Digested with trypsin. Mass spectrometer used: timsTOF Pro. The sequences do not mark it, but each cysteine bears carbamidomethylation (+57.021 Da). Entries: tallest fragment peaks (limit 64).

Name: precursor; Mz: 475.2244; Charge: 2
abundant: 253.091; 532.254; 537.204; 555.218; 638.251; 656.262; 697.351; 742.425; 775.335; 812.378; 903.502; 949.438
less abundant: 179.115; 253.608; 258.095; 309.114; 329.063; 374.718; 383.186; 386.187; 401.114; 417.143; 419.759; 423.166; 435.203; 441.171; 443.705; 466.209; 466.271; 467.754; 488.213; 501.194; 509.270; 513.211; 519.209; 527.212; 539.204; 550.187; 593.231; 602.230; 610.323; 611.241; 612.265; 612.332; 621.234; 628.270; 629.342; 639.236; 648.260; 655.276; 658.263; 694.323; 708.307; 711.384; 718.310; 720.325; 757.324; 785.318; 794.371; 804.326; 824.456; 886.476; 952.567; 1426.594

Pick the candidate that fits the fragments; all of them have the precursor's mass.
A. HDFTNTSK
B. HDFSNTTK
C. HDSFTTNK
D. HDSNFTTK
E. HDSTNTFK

HDSTNTFK, listed as E. b and y ions matched: 3 for A, 3 for B, 4 for C, 4 for D and 8 for E.

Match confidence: secure
Interpreted peaks:
mz,ion
253.091,b2
423.166,b4-H2O
441.171,b4
509.270,y4
537.204,b5-H2O
555.218,b5
610.323,y5
628.270,a6
638.251,b6-H2O
639.236,b6-NH3
656.262,b6
697.351,y6
785.318,b7-H2O
794.371,y7-H2O
812.378,y7
949.438,precursor